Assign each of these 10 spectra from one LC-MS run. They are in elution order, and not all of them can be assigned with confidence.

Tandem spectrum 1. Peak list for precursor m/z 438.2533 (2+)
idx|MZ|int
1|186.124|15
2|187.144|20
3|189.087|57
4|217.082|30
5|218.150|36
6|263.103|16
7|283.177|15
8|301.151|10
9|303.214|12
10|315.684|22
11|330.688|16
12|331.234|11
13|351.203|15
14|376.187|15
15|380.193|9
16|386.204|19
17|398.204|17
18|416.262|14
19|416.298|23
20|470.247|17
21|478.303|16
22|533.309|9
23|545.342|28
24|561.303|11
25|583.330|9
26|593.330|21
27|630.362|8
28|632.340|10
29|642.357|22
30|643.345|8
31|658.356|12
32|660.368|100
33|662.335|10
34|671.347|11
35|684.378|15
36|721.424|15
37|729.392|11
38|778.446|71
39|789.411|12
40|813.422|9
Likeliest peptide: PGKDFLAK
Certainty: 99%
Lower-ranked matches: n/a
Molecular formula: C41H66N10O11; Calculated mass: 874.4913 Da; Protein match: TIGR01777 family protein (CT0131, Q8KG37); Location: 144-151
Fragment matches: y2 = 218.150 | b3 = 283.177 | internal GKD = 301.151 | y3 = 331.234 | internal DFL = 376.187 | b4-H2O = 380.193 | b4 = 398.204 | y4 = 478.303 | y5 = 593.330 | a6 = 630.362 | b6 = 658.356 | y6 = 721.424 | b7 = 729.392 | y7 = 778.446

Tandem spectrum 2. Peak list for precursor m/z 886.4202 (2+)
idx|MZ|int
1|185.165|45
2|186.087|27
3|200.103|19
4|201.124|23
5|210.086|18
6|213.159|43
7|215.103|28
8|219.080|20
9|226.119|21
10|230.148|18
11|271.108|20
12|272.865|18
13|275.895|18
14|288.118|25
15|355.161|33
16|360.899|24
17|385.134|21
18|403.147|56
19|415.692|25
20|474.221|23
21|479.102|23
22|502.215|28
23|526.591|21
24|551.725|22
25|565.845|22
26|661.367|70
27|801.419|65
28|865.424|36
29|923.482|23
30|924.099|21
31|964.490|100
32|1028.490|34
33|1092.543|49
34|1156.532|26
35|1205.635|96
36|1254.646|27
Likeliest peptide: SAEDVLQYGM(+15.99)PELFR as its M+1 isotope
Certainty: 99%
Lower-ranked matches: n/a
Molecular formula: C78H119N19O26S; Calculated mass: 1769.8294 Da; Protein match: N-acetyl-gamma-glutamyl-phosphate reductase (argC, Q8KDE3); Location: 123-137
Fragment matches: b3 = 288.118 | b4-H2O = 385.134 | b4 = 403.147 | a5 = 474.221 | b5 = 502.215 | y5 = 661.367 | y7 = 865.424 | y8-CH4SO = 964.490 | y8 = 1028.490 | y9-CH4SO = 1092.543 | y10-CH4SO = 1205.635

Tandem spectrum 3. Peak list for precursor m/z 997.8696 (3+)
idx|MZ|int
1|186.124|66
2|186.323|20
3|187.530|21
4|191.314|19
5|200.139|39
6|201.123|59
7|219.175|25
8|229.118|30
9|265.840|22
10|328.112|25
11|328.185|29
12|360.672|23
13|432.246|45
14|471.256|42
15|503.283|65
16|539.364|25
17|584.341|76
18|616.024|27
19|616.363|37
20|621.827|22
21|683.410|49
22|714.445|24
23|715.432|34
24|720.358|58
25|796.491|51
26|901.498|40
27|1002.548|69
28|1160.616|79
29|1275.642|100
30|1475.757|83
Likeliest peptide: VAGKDIVIKEGEYISIDGTTGEVIAGEVK as its M+1 isotope
Certainty: 90%
Lower-ranked matches: n/a
Molecular formula: C132H220N32O46; Calculated mass: 2989.5859 Da; Protein match: Pyruvate, phosphate dikinase (ppd, Q8KBV0); Location: 511-539
Fragment matches: internal GK = 186.124 | a3 = 200.139 | internal IS = 201.123 | internal DI = 229.118 | internal DIV = 328.185 | y4 = 432.246 | b5 = 471.256 | y5 = 503.283 | b6 = 584.341 | y6 = 616.363 | b7 = 683.410 | y7 = 715.432 | b8 = 796.491 | y9 = 901.498 | y10 = 1002.548 | y12 = 1160.616 | y13 = 1275.642 | y15 = 1475.757

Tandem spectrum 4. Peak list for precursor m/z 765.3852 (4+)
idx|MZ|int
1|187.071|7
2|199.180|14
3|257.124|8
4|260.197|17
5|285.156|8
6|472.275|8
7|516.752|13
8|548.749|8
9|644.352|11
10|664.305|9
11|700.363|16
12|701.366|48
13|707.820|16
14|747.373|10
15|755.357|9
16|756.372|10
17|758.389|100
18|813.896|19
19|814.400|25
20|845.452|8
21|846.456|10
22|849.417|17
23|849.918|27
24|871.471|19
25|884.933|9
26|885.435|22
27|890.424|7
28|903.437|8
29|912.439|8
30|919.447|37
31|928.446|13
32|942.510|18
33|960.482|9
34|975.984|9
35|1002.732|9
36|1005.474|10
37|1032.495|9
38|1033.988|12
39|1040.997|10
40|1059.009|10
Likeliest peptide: GEYVVADRDNHASLVAASIM(+15.99)AIGGGANQVR as its M+1 isotope
Certainty: 90%
Lower-ranked matches: n/a
Molecular formula: C128H209N41O44S; Calculated mass: 3056.5098 Da; Protein match: 8-amino-7-oxononanoate synthase (bioF-1, Q8KB43); Location: 141-170
Fragment matches: b2 = 187.071 | internal IGGG = 285.156 | y6 = 644.352 | b12^2+ = 664.305 | y7 = 701.366 | b13^2+ = 707.820 | b14-H2O^2+ = 755.357 | y8 = 758.389 | b15^2+ = 813.896 | b15^2+ isotope = 814.400 | b16^2+ = 849.417 | b16^2+ isotope = 849.918 | y9 = 871.471 | b17^2+ = 884.933 | b17^2+ isotope = 885.435 | b8 = 890.424 | b18-H2O^2+ = 919.447 | b18^2+ = 928.446 | y10 = 942.510 | b19-H2O^2+ = 975.984 | b9 = 1005.474

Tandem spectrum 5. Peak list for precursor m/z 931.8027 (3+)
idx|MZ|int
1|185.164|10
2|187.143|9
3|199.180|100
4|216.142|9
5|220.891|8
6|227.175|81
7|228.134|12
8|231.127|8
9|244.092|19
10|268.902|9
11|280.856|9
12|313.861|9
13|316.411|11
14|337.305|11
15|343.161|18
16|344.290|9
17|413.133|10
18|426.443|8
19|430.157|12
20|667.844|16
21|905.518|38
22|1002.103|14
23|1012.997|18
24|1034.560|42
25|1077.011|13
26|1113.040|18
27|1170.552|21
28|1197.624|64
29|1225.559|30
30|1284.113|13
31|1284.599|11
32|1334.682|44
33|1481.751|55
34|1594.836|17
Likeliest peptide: IIVQDAEGN(+0.98)EEIFHYEGGLKEFVR
Certainty: 55%
Lower-ranked matches: IIVQDAEGNEEIFHYEGGLKEFVR as its M+1 isotope - 35%
The 1 Da shift has two readings: isotope or deamidation.
Protein match: DNA gyrase subunit B (gyrB, Q8KAA3); Location: 212-235
Fragment matches (top candidate): a2 = 199.180 | b2 = 227.175 | internal VQ = 228.134 | internal QD = 244.092 | internal VQD = 343.161 | y11^2+ = 667.844 | y8 = 905.518 | y17^2+ = 1012.997 | y9 = 1034.560 | y10 = 1197.624 | y21-H2O^2+ = 1225.559 | y22^2+ = 1284.113 | y11 = 1334.682 | y12 = 1481.751 | y13 = 1594.836

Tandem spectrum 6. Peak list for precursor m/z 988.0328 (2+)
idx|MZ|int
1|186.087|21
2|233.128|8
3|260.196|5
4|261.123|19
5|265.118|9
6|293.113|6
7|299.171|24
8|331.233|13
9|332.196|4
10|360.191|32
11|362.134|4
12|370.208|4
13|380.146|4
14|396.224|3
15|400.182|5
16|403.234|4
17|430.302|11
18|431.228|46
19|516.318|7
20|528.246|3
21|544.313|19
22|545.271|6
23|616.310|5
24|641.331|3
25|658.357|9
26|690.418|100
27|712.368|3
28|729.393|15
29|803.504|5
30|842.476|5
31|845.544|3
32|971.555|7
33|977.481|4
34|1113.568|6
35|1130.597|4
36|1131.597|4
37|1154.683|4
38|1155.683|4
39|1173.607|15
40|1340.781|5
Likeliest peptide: ANVDYASVTAHTIAGAIGIK as its M+3 isotope
Certainty: 40%
Lower-ranked matches: n/a
Fragment matches: b2 = 186.087 | y2 = 260.196 | b4 = 400.182 | y4 = 430.302

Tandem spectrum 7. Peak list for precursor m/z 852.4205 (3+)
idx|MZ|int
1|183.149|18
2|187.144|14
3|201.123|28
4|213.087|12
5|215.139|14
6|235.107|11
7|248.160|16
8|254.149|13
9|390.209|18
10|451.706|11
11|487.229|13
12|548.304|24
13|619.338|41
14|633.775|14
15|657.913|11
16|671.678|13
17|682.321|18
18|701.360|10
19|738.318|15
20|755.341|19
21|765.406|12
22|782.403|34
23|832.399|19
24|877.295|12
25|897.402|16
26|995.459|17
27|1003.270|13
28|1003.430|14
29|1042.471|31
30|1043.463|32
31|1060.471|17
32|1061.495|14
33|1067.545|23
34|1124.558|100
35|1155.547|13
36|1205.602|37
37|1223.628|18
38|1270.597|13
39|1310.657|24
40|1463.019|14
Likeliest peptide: NGQNGGLNFASIASVGGDIYAGGSVTK as its M+1 isotope
Certainty: 90%
Lower-ranked matches: n/a
Molecular formula: C109H172N32O39; Calculated mass: 2553.2459 Da; Protein match: Protein TolB homolog (CT0636, Q8KEQ0); Location: 90-116
Fragment matches: internal SI = 201.123 | internal YA = 235.107 | y2 = 248.160 | y6 = 548.304 | y7 = 619.338 | b8-NH3 = 738.318 | b8 = 755.341 | y8 = 782.403 | b11-H2O = 1042.471 | b11-NH3 = 1043.463 | b11 = 1060.471 | y11 = 1067.545 | y12 = 1124.558 | b12-H2O = 1155.547 | y13 = 1223.628 | y14 = 1310.657

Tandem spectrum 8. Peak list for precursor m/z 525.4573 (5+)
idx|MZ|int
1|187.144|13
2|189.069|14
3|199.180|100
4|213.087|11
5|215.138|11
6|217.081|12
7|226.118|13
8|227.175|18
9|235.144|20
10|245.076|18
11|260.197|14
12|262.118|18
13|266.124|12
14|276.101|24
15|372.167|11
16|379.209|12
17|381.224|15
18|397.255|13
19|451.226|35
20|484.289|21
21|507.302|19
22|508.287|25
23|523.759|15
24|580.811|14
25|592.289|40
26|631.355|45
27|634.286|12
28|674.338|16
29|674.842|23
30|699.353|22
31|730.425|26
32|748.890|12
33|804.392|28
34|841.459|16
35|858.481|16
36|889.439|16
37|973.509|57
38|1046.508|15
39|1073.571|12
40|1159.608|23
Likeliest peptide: GGFMAAADELYVTIHGQGGHASAPHK as its M+1 isotope
Certainty: 60%
Lower-ranked matches: n/a
Fragment matches: b3 = 262.118 | y3 = 381.224 | y11^2+ = 523.759 | y12^2+ = 592.289 | y14^2+ = 699.353 | y15^2+ = 748.890 | y11 = 1046.508

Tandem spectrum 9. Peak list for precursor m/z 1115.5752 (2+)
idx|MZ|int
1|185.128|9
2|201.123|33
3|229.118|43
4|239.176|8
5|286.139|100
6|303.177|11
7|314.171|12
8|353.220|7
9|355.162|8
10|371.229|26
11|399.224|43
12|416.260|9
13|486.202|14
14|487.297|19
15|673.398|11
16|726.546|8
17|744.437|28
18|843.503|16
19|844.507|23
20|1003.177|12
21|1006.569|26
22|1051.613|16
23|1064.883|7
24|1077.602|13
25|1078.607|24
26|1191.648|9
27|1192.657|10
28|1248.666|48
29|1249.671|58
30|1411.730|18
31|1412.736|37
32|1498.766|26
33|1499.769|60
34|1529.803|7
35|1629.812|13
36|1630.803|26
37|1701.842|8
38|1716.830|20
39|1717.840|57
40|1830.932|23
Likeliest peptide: DLGLISMSYGNAYVASVALGAR as its M+2 isotope
Certainty: 99%
Lower-ranked matches: n/a
Molecular formula: C98H158N26O31S; Calculated mass: 2227.1307 Da; Protein match: Pyruvate flavodoxin/ferrodoxin oxidoreductase (nifJ, Q8KC02); Location: 1036-1057
Fragment matches: internal AL = 185.128 | a2 = 201.123 | b2 = 229.118 | b3 = 286.139 | y3 = 303.177 | a4 = 371.229 | b4 = 399.224 | y4 = 416.260 | y5 = 487.297 | y7 = 673.398 | y8 = 744.437 | y9 = 843.503 | y9 isotope = 844.507 | y10 = 1006.569 | y11 = 1077.602 | y11 isotope = 1078.607 | y12 = 1191.648 | y12 isotope = 1192.657 | y13 = 1248.666 | y13 isotope = 1249.671 | y14 = 1411.730 | y14 isotope = 1412.736 | y15 = 1498.766 | y15 isotope = 1499.769 | y16 = 1629.812 | y16 isotope = 1630.803 | y17 = 1716.830 | y17 isotope = 1717.840

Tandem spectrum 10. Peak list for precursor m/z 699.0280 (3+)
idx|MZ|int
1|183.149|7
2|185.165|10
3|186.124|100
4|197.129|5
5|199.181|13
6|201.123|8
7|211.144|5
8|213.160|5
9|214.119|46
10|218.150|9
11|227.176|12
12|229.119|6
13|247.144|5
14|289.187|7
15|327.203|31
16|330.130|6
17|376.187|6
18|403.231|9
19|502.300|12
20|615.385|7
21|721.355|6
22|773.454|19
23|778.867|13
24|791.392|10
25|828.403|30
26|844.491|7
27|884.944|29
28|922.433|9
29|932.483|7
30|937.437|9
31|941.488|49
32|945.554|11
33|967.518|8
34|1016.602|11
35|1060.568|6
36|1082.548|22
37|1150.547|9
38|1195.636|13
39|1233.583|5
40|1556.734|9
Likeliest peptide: NVLLVDDMIDTAGTIVNAAK, carrying a sodium ion in place of a proton (+21.982 Da) at an undetermined site
Certainty: 90%
Lower-ranked matches: n/a
Protein match: Ribose-phosphate pyrophosphokinase (prs, Q8KCQ2); Location: 214-233
Fragment matches: internal VL-CO = 185.165 | a2 = 186.124 | internal LL-CO = 199.181 | y2-NH3 = 201.123 | internal VL = 213.160 | b2 = 214.119 | y2 = 218.150 | internal LL = 227.176 | y3 = 289.187 | b3 = 327.203 | internal VDD = 330.130 | y4 = 403.231 | y5 = 502.300 | y6 = 615.385 | y14^2+ = 721.355 | y8 = 773.454 | y15^2+ = 778.867 | y16^2+ = 828.403 | y9 = 844.491 | y17^2+ = 884.944 | y18-H2O^2+ = 932.483 | y18^2+ = 941.488 | y11 = 1082.548 | b10 = 1150.547 | y12 = 1195.636 | b11-H2O = 1233.583 | y15 = 1556.734

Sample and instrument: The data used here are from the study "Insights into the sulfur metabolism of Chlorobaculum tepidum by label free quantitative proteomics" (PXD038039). The origin of the sample is Chlorobaculum tepidum TLS. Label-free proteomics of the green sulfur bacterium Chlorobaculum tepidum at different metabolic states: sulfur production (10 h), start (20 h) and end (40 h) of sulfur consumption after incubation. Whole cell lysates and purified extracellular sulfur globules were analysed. Sample details: material: whole cell lysate; time: 20 hours post incubation. Peptides were produced with trypsin as the protease. Fragmentation was done with HCD.